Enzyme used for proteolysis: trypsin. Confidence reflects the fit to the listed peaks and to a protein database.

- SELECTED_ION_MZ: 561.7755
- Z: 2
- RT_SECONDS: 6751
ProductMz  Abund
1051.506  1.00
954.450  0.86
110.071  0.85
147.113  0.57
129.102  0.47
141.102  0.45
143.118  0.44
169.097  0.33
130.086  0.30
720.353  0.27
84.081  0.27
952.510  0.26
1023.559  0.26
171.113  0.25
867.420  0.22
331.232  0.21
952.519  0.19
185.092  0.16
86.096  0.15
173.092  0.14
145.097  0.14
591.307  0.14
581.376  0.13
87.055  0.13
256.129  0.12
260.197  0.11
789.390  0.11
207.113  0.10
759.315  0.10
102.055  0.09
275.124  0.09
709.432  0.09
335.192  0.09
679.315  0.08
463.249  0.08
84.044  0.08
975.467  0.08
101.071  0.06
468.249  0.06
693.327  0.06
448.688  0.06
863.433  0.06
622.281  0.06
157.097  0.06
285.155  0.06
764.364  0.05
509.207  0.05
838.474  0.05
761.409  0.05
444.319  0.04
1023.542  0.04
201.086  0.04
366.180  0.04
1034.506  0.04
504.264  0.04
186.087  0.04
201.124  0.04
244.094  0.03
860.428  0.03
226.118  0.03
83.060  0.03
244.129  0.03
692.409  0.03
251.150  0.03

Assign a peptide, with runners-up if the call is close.
APSFEQQSTK (0.99)

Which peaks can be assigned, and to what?
mz,ion
147.113,y1 +K
335.192,y3 +ST
463.249,y4 +Q
591.307,y5 +Q
720.353,y6 +E
867.420,y7 +F
954.450,y8 +S
1051.506,y9 +P
169.097,b2 +AP
256.129,b3 +S
129.102,y1-H2O
130.086,y1-NH3
141.102,a2
157.097,internal PS-CO
185.092,internal PS
84.044,imm(E-H2O)
84.081,imm(K-NH3)
101.071,imm(Q)
102.055,imm(E)

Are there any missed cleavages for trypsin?
No.

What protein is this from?
ATP synthase subunit beta (atpD, P55988, Helicobacter pylori), residues 119 to 128.

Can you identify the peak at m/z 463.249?
m/z 463.249 represents y4, namely the last 4 residues (QSTK), charge 1+.